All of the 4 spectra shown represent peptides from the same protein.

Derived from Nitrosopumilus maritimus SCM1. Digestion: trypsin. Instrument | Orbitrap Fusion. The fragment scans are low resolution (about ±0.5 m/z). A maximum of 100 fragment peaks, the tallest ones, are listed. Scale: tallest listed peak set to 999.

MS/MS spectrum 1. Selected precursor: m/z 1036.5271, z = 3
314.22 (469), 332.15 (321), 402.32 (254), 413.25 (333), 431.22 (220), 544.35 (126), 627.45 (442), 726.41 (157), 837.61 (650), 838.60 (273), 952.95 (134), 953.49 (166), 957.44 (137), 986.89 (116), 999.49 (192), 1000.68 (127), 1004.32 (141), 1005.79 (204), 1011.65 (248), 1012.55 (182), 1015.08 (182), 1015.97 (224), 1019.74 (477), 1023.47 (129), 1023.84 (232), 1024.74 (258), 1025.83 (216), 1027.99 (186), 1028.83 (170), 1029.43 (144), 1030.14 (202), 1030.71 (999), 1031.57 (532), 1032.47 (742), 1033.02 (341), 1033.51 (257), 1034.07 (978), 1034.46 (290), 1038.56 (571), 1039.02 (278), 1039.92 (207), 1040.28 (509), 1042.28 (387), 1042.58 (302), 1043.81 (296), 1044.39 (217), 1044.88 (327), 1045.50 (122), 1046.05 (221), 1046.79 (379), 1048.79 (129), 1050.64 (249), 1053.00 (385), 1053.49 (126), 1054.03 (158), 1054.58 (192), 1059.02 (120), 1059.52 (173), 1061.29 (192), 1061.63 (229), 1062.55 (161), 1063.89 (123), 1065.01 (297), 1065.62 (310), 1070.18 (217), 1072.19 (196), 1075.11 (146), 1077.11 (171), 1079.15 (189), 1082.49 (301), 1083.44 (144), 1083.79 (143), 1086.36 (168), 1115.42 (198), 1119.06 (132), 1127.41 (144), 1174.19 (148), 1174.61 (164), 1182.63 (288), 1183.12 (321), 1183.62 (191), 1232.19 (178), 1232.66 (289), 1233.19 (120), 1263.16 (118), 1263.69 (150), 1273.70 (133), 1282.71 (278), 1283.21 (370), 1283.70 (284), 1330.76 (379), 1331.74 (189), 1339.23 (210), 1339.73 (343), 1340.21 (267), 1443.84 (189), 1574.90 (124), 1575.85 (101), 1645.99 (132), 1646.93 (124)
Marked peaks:
mz,ion
402.32,y_4
627.45,y_6
837.61,y_8
1053.49,y_10
1273.70,y_12
1330.76,y_13
1443.84,y_14
1574.90,y_15
1645.99,y_16
1119.06,y_21²⁺
1182.63,y_22²⁺
1282.71,y_24²⁺
1339.23,y_25²⁺
332.15,b_3
431.22,b_4
544.35,b_5
1027.99,b_19²⁺
413.25,b_4-H2O
726.41,b_7-H2O
314.22,y_6²⁺ or b_3-H2O
1232.19,y_23²⁺ or b_23-H2O²⁺
1030.71,precursor-H2O³⁺
838.60,y_8 13C
1331.74,y_13 13C
1575.85,y_15 13C
1646.93,y_16 13C
Likeliest peptide: DDTVLTVQEFSNLAMLGGYTDPLPKPGTK
Estimated confidence: 0.99
Not ruled out: none found

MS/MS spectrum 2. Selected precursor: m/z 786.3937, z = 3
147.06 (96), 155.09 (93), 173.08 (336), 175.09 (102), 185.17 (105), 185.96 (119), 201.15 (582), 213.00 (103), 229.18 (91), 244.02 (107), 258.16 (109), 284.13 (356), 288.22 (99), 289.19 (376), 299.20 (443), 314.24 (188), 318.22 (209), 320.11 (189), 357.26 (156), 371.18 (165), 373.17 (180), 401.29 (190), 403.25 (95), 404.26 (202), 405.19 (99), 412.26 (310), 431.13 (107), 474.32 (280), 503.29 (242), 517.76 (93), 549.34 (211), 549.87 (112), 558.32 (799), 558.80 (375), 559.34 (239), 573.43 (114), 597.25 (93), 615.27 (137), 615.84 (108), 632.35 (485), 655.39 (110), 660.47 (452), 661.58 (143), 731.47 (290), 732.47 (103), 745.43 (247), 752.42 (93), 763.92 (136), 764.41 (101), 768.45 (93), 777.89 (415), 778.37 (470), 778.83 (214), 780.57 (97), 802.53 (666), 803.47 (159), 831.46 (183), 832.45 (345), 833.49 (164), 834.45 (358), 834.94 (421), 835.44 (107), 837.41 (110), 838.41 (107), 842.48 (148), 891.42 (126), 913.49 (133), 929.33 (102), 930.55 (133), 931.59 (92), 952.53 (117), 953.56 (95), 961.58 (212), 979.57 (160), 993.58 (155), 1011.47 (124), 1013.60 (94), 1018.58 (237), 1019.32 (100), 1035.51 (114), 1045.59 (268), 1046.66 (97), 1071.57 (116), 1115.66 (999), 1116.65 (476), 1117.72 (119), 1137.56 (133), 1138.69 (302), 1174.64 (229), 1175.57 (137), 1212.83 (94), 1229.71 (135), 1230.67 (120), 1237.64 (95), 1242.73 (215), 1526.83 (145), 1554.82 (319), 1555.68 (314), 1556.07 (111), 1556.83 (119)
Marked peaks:
mz,ion
175.09,y_1
289.19,y_2
404.26,y_3
503.29,y_4
632.35,y_5
745.43,y_6
802.53,y_7
930.55,y_8
1045.59,y_9
1174.64,y_10
299.20,b_3
412.26,b_4
655.39,b_6
768.45,b_7
778.37,b_14²⁺
615.27,y_5-NH3
913.49,y_8-NH3
952.53,b_9-NH3
780.57,precursor-H2O³⁺
803.47,y_7 13C
931.59,y_8 13C
1046.66,y_9 13C
1175.57,y_10 13C
Likeliest peptide: NALINELNSTLEDQGLEVDNR
Estimated confidence: 0.99
Not ruled out: none found

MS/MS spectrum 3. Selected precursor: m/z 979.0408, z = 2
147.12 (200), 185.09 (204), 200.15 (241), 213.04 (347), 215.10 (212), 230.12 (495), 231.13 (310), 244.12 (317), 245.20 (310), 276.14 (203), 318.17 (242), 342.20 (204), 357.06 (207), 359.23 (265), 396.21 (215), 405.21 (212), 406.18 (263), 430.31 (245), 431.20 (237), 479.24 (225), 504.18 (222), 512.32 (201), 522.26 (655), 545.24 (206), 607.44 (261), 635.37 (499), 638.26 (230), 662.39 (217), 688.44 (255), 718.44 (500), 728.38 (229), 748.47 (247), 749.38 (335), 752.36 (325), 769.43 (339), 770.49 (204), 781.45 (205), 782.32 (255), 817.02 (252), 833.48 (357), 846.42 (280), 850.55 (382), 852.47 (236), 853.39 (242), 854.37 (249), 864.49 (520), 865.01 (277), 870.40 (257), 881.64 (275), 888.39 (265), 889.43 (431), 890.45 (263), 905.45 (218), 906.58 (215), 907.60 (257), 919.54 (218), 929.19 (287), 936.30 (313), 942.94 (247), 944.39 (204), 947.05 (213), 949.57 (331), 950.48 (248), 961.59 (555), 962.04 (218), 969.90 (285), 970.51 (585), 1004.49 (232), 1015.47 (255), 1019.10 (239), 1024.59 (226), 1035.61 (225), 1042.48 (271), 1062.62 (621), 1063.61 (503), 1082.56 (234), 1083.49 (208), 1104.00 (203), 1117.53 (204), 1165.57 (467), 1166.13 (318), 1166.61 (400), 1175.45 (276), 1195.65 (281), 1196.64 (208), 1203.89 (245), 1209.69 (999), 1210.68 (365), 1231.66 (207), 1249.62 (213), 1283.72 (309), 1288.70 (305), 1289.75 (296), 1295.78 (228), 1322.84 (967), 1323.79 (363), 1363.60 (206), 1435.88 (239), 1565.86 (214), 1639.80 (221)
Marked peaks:
mz,ion
147.12,y_1
276.14,y_2
635.37,y_5
833.48,y_7
961.59,y_8
1062.62,y_9
1209.69,y_10
1322.84,y_11
1435.88,y_12
864.49,y_14²⁺
230.12,b_2
748.47,b_6
213.04,b_2-NH3
504.18,b_4-H2O
1565.86,b_13-NH3
522.26,y_4 or b_4
970.51,precursor-H2O²⁺
1063.61,y_9 13C
1210.68,y_10 13C
1323.79,y_11 13C
Likeliest peptide: TQYELIFTKPTIFVEK
Estimated confidence: 0.98
Not ruled out: none found

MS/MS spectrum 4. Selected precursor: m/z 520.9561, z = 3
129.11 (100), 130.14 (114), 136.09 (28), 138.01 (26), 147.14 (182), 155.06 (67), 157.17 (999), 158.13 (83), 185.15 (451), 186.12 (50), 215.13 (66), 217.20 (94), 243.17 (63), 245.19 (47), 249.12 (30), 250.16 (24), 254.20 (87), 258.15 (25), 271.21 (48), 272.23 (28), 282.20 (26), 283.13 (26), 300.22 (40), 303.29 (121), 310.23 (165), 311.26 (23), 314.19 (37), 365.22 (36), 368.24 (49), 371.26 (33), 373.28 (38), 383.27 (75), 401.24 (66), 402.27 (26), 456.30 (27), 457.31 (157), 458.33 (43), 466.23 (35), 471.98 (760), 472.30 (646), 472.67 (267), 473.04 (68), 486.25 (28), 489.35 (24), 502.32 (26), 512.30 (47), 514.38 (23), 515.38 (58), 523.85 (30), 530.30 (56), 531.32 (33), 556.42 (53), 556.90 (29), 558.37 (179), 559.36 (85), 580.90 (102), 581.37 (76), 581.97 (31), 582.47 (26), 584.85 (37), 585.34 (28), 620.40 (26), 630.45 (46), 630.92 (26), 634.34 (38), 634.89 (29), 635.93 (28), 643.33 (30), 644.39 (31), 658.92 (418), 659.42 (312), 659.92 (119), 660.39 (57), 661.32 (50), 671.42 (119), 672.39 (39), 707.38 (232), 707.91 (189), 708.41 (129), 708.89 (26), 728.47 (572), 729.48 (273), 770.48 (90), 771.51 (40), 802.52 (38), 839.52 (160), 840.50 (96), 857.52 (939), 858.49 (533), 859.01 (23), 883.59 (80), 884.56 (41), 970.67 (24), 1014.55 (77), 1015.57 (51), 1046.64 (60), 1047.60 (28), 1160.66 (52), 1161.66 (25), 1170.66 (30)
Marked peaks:
mz,ion
147.14,y_1
303.29,y_3
671.42,y_6
770.48,y_7
883.59,y_8
1160.66,y_10
580.90,y_10²⁺
658.92,y_12²⁺
707.38,y_13²⁺
471.98,y_13³⁺
245.19,b_2
129.11,y_1-H2O
130.14,y_1-NH3
383.27,b_4-H2O
217.20,a_2
136.09,imm(Y)
672.39,y_6 13C
771.51,y_7 13C
884.56,y_8 13C
1161.66,y_10 13C
Likeliest peptide: FPGVNYIVRPDGVK
Estimated confidence: 0.99
Not ruled out: none found

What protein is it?
Multifunctional fusion protein (rpo1C, A9A460).

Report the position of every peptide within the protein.
TQYELIFTKPTIFVEK (155-170), FPGVNYIVRPDGVK (375-388), DDTVLTVQEFSNLAMLGGYTDPLPKPGTK (515-543), NALINELNSTLEDQGLEVDNR (1158-1178).

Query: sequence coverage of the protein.
80 of 1263 residues (6%).